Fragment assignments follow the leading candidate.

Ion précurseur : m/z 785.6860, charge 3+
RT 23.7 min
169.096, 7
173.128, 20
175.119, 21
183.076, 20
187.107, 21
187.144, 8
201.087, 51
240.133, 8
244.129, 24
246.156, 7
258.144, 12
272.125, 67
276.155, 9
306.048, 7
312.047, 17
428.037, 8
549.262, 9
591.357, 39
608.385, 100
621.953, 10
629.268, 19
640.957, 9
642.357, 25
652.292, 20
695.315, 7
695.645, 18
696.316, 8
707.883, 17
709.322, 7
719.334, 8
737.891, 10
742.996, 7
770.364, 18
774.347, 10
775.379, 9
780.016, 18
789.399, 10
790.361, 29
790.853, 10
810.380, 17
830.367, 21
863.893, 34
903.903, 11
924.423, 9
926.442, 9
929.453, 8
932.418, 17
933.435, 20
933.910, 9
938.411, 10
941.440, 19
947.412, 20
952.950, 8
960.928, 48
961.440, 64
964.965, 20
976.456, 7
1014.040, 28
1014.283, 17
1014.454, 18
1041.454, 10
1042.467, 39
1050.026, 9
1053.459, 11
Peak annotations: {"183.08": "b2-H2O", "201.09": "b2", "244.13": "a3", "258.14": "y2-H2O", "272.13": "b3", "276.16": "y2", "549.26": "y4", "629.27": "b6", "695.32": "y18+++", "780.02": "precursor-NH3+++", "790.36": "y14++", "810.38": "y7", "830.37": "b16++", "863.89": "y15++", "903.90": "b17++", "932.42": "y16++", "938.41": "b18-H2O++", "947.41": "b18++", "960.93": "y17++", "1042.47": "y18++", "1053.46": "y9"}
Peptide call: [+27.9949]-TAAYGHFGRTPDNEGGFSWEK (85%); else another sequence or form (15%)
Elemental formula: C105H143N29O34; Precursor error: +0.4 ppm; Explained intensity: 41%; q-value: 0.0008; Order not fixed by the main ion series: T1-A2, G8-D12, N13-E14, E20-K21

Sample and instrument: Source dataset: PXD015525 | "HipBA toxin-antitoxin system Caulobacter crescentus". The analysed material came from Caulobacter vibrioides NA1000. Sample conditions: strain: NA1000; material: cells; genotype: wild type; time: exponential phase; medium: PYE; extract: SCX fraction, IMAC phosphopeptide enrichment. The digest was prepared with trypsin. MS2 spectra: HCD, acquired on Q Exactive.